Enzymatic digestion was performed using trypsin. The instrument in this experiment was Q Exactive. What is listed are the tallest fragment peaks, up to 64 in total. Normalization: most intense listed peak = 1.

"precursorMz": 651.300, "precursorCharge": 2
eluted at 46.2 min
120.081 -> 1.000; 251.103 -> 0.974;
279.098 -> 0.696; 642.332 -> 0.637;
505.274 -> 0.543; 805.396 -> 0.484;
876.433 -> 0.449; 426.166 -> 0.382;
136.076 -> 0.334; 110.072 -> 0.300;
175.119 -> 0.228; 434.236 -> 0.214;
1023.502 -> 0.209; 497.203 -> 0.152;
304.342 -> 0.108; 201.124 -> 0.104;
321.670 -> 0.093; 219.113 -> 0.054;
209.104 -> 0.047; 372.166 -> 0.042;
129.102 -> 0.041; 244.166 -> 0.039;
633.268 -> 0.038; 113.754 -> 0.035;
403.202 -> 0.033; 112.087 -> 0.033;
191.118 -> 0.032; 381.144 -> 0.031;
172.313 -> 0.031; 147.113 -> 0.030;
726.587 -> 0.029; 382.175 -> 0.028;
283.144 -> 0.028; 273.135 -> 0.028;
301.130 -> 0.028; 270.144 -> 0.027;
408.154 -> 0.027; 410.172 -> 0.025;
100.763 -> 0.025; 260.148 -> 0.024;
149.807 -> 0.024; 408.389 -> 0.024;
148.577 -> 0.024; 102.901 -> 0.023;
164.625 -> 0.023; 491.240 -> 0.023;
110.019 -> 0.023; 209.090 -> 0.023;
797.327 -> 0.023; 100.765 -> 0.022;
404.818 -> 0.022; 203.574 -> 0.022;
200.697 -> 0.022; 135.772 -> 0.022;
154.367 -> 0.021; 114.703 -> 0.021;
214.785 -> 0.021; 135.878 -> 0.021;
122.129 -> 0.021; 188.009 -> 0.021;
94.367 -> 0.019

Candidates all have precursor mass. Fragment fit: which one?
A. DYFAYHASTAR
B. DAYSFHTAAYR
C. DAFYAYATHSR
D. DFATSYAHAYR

The answer is A.

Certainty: high, 99%
Annotated peaks: 110.072 imm. H | 112.087 imm. R-NH3 | 120.081 imm. F | 136.076 imm. Y | 175.119 y1 | 191.118 int(FA-CO) | 209.104 int(HA) | 219.113 int(FA) | 251.103 a2 | 273.135 int(YH-CO) | 279.098 b2 | 301.130 int(YH) | 321.670 y6 2+ | 372.166 int(AYH) | 382.175 int(YFA) | 403.202 y7 2+ | 408.154 b3-H2O | 426.166 b3 | 434.236 y4 | 497.203 b4 | 505.274 y5 | 642.332 y6 | 797.327 b6 | 805.396 y7 | 876.433 y8 | 1023.502 y9